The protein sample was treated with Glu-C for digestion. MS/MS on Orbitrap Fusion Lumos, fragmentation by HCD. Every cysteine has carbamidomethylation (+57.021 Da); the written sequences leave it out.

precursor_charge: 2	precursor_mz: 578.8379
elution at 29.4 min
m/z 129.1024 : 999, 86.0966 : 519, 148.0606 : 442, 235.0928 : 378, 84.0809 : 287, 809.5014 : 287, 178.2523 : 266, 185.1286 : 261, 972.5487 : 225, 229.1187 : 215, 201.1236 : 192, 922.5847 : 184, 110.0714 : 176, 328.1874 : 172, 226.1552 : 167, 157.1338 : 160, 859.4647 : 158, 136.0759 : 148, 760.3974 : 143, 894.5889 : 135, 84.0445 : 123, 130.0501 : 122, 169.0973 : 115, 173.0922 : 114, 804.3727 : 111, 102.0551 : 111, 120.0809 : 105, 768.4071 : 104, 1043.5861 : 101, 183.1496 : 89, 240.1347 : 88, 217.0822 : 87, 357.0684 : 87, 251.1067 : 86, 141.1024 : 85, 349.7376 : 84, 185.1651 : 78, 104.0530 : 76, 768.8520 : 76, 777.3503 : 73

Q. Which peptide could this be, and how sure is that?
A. LALVRQQLSE
P(correct): 99%

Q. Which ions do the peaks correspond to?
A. 84.0445 [imm. E-H2O]; 86.0966 [imm. L/I]; 102.0551 [imm. E]; 130.0501 [y(1)-H2O]; 148.0606 [y(1)]; 157.1338 [a(2)]; 185.1286 [b(2)]; 201.1236 [int(LS)]; 217.0822 [y(2)-H2O]; 235.0928 [y(2)]; 760.3974 [y(6)]; 809.5014 [b(7)]; 859.4647 [y(7)]; 894.5889 [a(8)]; 922.5847 [b(8)]; 972.5487 [y(8)]; 1043.5861 [y(9)]

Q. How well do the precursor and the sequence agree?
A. The m/z should be 578.8379 in theory, so the error is +0.1 ppm.

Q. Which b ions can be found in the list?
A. b2, b7 and b8.

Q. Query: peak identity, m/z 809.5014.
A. mz=809.5014; ion=b(7); description=the first 7 residues (LALVRQQ), charge 1+